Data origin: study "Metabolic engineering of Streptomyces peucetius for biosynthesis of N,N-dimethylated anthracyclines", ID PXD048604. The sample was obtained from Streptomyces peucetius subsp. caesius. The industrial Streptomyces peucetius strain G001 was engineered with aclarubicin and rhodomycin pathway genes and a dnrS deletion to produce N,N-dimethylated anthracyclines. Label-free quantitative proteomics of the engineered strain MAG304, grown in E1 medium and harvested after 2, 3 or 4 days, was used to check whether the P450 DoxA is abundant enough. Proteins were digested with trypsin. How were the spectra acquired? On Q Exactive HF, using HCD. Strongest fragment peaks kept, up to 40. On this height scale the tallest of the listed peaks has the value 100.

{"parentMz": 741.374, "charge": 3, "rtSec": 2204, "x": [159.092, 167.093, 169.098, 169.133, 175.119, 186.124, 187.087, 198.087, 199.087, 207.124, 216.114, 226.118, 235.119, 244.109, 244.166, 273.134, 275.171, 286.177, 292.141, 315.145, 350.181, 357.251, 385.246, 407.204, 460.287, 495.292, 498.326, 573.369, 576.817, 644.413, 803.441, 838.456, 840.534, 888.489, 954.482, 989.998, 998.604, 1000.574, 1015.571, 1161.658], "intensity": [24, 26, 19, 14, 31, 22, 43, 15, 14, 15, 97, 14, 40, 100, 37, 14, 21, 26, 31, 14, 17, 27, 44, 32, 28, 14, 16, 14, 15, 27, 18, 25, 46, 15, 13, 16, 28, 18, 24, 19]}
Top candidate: GWASNTYSGHYSAPVALK[Carbamidomethyl]AGK (confidence 40%)
Neutral mass: 2221.100 Da
Fragment assignments:
ion	m/z
W immonium	159.092
internal AP	169.098
y2-18	186.124
a2	216.114
b2	244.109
y3	275.171
b3	315.145
y4	460.287
y5	573.369
y6	644.413
y8	840.534
y18^2	954.482
y19^2	989.998
y10	998.604
y11	1161.658